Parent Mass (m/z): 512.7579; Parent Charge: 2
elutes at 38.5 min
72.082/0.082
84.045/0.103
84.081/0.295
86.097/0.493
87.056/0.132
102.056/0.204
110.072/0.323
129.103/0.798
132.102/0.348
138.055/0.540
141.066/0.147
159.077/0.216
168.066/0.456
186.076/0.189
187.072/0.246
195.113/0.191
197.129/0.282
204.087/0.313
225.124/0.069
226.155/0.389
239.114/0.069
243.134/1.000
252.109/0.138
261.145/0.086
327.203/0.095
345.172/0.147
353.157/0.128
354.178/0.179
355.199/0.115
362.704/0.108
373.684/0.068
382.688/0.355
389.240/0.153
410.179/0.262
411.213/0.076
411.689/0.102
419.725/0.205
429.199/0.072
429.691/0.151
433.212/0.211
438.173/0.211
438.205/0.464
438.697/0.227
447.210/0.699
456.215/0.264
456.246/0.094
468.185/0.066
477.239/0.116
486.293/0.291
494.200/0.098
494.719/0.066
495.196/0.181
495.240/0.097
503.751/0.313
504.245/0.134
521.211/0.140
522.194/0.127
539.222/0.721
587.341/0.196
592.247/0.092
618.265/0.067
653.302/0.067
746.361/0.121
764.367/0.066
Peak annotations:
132.102,y(1) +L
261.145,y(2) +E
389.240,y(3) +K
486.293,y(4) +P
587.341,y(5) +T
362.704,y(6)²⁺ +H
419.725,y(7)²⁺ +N
477.239,y(8)²⁺ +D
187.072,b(2) +AD
438.173,b(4) +NH
539.222,b(5) +T
764.367,b(7) +PK
382.688,b(7)²⁺
447.210,b(8)²⁺ +E
243.134,y(2)-H2O
411.213,y(7)-NH3²⁺
521.211,b(5)-H2O
522.194,b(5)-NH3
618.265,b(6)-H2O
746.361,b(7)-H2O
373.684,b(7)-H2O²⁺
438.205,b(8)-H2O²⁺
438.697,b(8)-NH3²⁺
159.077,a(2)
410.179,a(4)
503.751,prec-H2O²⁺
504.245,prec-NH3²⁺
226.155,PK internal
239.114,HT internal
252.109,NH internal
327.203,TPK internal
353.157,NHT internal
355.199,PKE internal
456.246,TPKE internal
468.185,DNHT internal
84.045,imm. E-H2O
84.081,imm. K-NH3
86.097,imm. L/I
87.056,imm. N
102.056,imm. E
110.072,imm. H
Best match: ADNHTPKEL
Assignment confidence: secure
PTMs: none
Elemental formula: C43H69N13O16
Theoretical neutral mass: 1023.4985 Da
Share of listed intensity explained: 67%
Bonds covered: 8 of 8
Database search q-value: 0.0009
Protein match: Small ubiquitin-related modifier 1 (SUMO1, P63165)
Position in protein: 72-80
Organism: Homo sapiens
Stretches of unproven order: none

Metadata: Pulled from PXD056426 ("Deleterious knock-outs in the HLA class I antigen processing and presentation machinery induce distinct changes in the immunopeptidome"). The specimen is from Homo sapiens. Sample conditions: strain: HAP1; material: cultured cells; extract: HLA class I immunopeptides (W6/32 immunoprecipitation). The peptides were not produced by a protease digestion step. Spectra were recorded on Q Exactive HF using HCD fragmentation.